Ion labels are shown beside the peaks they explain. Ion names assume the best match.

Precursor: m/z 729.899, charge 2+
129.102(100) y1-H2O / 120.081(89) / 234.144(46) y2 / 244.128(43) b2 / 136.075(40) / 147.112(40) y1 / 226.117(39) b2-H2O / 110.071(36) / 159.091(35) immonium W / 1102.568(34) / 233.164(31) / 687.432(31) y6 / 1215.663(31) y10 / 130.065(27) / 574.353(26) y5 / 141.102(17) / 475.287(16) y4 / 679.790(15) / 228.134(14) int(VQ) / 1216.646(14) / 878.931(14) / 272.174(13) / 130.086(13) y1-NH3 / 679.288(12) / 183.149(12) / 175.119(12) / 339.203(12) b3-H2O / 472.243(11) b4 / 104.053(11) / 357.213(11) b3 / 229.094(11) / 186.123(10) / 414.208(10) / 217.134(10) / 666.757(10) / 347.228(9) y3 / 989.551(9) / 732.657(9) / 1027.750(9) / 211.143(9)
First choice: DKIN(deam)NWIVQLSK, 90%; DKINN(deam)WIVQLSK, 5%
Mods: deamidation on N4; Measured neutral mass: 1457.783 Da; Residues the ladder does not order: D1-K2, N5-W6

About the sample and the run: The sample was obtained from Homo sapiens. Recorded for this sample: strain: K562; treatment: none (nuclear proteome); extract: nuclear extract, FASP digest; method: label-free, SAX fractionation; fraction: SAX pH 5. Enzyme: trypsin. Precursors were fragmented using HCD.